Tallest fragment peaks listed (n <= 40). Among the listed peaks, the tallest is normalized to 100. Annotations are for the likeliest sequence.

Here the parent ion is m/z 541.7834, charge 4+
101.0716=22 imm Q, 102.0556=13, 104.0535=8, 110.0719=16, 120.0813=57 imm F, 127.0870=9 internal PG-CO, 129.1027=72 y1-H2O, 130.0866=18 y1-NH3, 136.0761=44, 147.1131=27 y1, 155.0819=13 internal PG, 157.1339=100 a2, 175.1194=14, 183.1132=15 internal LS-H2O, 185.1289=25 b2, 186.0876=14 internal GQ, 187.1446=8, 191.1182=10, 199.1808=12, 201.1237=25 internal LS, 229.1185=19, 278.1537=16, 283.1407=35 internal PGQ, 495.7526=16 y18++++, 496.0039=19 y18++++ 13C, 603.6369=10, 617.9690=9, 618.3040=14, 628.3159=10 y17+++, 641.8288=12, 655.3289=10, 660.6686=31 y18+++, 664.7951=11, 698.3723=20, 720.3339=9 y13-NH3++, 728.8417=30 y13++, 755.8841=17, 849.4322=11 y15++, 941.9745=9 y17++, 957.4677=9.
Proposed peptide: ALPGQLKPFETLLSQNQGGK plus a calcium ion in place of two protons (+37.947 Da), site not determined
Match confidence: low, 40%

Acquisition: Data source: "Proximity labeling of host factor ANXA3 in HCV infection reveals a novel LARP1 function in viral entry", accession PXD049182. SILAC-labeled Huh7.5 cells, biotin labeling, streptavidin pull-down of mixed light/heavy lysates, SDS-PAGE and in-gel trypsin digestion; nanoAcquity C18 60 min gradient, Q Exactive DDA top15 HCD. Conditions of this sample: organism: Homo sapiens; hepatitis C virus; strain: Huh7.5; material: cell lysate streptavidin pull-down; extract: biotinylated proteins, streptavidin enrichment, in-gel trypsin digest. The sample was digested using trypsin. Acquisition details: instrument Q Exactive, fragmentation HCD.